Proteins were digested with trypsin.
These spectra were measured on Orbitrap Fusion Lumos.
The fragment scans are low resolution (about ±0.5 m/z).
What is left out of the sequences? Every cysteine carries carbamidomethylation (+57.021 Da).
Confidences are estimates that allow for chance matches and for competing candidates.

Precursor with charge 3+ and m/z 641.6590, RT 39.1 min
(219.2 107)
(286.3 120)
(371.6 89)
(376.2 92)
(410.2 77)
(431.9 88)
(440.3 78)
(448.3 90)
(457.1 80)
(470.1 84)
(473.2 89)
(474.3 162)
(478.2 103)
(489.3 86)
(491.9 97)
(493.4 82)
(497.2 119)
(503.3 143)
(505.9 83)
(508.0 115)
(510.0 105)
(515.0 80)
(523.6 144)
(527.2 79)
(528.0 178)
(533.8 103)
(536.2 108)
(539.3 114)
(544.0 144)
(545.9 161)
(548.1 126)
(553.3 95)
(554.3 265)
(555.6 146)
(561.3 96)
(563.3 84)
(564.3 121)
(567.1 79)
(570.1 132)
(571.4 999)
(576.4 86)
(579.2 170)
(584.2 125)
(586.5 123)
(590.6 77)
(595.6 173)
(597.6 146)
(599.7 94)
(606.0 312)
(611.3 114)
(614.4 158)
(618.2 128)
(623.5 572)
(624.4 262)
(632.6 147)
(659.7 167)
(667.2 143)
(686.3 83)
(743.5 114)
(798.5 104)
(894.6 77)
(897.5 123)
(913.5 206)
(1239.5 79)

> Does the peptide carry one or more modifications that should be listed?
Modifications to report: none.

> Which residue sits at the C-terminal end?
Residue: arginine (R).

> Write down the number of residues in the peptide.
17 residues in total.

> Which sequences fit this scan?
FVEFYGPGLDNLPLADR (confidence 99%)

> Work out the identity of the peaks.
219.2,a2
286.3,y5^2
376.2,b3
440.3,b8-18^2
474.3,y4
505.9,b9^2
553.3,y5-18
554.3,y5-17 or b10-18^2
563.3,b10^2
571.4,y5
590.6,y11^2
686.3,b5
743.5,b6
798.5,y7
897.5,b8
913.5,y8
1239.5,b11

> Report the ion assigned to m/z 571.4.
It is y5 at m/z 571.4: the last 5 residues (PLADR), charge 1+.

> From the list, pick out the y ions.
y4, y5, y7, y8 and y11.